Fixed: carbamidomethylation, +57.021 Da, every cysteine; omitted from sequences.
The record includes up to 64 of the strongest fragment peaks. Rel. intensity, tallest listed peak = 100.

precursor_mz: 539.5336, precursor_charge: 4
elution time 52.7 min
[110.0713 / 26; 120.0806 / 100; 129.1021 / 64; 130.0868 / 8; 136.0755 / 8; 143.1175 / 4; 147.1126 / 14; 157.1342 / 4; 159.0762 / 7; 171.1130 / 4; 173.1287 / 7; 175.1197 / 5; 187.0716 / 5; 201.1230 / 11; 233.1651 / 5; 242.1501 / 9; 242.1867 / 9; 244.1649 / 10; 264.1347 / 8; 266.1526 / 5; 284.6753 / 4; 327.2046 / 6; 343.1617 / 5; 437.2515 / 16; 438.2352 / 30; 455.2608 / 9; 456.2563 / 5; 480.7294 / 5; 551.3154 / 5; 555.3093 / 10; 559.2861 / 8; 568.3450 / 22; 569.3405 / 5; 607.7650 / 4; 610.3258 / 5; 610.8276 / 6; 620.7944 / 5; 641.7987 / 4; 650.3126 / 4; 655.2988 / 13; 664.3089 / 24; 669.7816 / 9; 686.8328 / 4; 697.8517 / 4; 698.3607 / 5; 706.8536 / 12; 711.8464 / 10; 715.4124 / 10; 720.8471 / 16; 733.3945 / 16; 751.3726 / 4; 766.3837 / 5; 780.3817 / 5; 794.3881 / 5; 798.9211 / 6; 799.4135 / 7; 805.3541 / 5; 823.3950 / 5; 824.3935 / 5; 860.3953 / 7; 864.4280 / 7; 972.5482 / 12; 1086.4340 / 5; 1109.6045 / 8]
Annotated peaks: 110.0713 [H immonium]; 120.0806 [F immonium]; 129.1021 [y1-H2O+]; 130.0868 [y1-NH3+]; 147.1126 [y1+]; 159.0762 [internal-GE-CO]; 173.1287 [internal-SL-CO]; 187.0716 [internal-GE]; 201.1230 [internal-SL]; 242.1501 [internal-LQ]; 242.1867 [b2+]; 244.1649 [y2+]; 284.6753 [y5++]; 327.2046 [y3+]; 437.2515 [y4-H2O+]; 438.2352 [y4-NH3+]; 455.2608 [y4+]; 551.3154 [y5-NH3+]; 555.3093 [y10++]; 559.2861 [b5+]; 568.3450 [y5+]; 610.3258 [y11-H2O++]; 610.8276 [y11-NH3++]; 620.7944 [b11++]; 655.2988 [b12-H2O++]; 664.3089 [b12++]; 711.8464 [b13-H2O++]; 715.4124 [y6+]; 720.8471 [b13++]; 733.3945 [y13++]; 794.3881 [b14++]; 798.9211 [y14++]; 805.3541 [b7+]; 864.4280 [y15++]; 972.5482 [y9+]; 1109.6045 [y10+]
Potential peptides:
  LKGEMMDLQHGSLFLQT(-h2o)PK, fairly confident
Chemical formula: C96H155N25O27S2; Mass error: +4.0 ppm; Share of listed intensity explained: 77%; Cleavages seen: 15 of 18; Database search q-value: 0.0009; Neutral mass: 2154.105 Da; Order taken from the database: L1-K2, G3-E4, L8-Q9

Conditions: The study covers Homo sapiens and Mus musculus. Digestion was done with trypsin. Fragmented using HCD.